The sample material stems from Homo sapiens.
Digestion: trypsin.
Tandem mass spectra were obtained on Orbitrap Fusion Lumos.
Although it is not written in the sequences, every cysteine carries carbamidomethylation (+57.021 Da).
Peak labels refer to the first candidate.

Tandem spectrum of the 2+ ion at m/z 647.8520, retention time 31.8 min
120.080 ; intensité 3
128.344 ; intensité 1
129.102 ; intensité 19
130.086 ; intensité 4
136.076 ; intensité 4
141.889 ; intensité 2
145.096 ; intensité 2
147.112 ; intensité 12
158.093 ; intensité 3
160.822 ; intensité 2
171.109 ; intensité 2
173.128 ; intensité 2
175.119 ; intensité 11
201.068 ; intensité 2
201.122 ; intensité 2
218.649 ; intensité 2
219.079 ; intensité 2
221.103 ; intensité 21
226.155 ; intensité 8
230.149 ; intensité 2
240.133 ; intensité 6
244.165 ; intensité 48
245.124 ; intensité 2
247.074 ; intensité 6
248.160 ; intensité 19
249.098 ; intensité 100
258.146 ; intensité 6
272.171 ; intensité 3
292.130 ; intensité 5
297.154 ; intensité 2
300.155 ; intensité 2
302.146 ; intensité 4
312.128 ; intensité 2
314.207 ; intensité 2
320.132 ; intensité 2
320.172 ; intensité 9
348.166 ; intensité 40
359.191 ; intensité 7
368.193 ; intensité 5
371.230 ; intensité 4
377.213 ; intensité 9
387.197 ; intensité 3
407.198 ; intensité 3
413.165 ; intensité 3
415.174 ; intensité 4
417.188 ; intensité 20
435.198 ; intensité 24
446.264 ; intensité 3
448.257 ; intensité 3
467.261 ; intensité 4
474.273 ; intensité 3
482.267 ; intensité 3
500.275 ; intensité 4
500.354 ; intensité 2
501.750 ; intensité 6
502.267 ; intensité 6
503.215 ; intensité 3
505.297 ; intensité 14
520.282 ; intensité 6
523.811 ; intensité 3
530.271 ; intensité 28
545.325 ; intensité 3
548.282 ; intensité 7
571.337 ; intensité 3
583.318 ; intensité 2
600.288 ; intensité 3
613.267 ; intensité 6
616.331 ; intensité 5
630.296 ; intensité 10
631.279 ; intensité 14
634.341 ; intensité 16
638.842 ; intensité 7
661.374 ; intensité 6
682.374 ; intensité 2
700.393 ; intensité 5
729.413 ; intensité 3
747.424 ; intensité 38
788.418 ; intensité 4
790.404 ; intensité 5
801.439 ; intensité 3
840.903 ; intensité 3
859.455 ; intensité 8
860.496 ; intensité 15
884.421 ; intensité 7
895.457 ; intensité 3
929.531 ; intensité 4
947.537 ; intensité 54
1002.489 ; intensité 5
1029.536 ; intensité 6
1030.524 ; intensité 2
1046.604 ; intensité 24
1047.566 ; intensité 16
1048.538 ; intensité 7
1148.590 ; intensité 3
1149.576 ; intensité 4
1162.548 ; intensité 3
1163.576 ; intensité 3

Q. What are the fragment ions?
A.
| m/z | ion |
|---|---|
| 147.112 | y1 +K |
| 248.160 | y2 +T |
| 505.297 | y4 +KE |
| 634.341 | y5 +E |
| 747.424 | y6 +I |
| 947.537 | y8 +SI |
| 474.273 | y8^2+ |
| 1046.604 | y9 +V |
| 523.811 | y9^2+ |
| 249.098 | b2 +(pyro)-QH |
| 348.166 | b3 +V |
| 435.198 | b4 +S |
| 548.282 | b5 +I |
| 661.374 | b6 +I |
| 790.404 | b7 +E |
| 1148.590 | b10 +KET |
| 129.102 | y1-H2O |
| 130.086 | y1-NH3 |
| 230.149 | y2-H2O |
| 359.191 | y3-H2O |
| 616.331 | y5-H2O |
| 729.413 | y6-H2O |
| 929.531 | y8-H2O |
| 417.188 | b4-H2O |
| 530.271 | b5-H2O |
| 387.197 | b7-NH3^2+ |
| 1029.536 | b9-H2O |
| 1030.524 | b9-NH3 |
| 221.103 | a2 |
| 320.172 | a3 |
| 638.842 | precursor-H2O^2+ |
| 173.128 | internal SI-CO |
| 201.122 | internal SI |
| 240.133 | internal EK-H2O |
| 258.146 | internal EK |
| 314.207 | internal SII |
| 371.230 | internal IEK |

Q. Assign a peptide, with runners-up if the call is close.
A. (pyro)-QHVSIIEKETK (confidence 99%)

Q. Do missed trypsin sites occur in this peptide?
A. Missed cleavage count: 1; located after K8.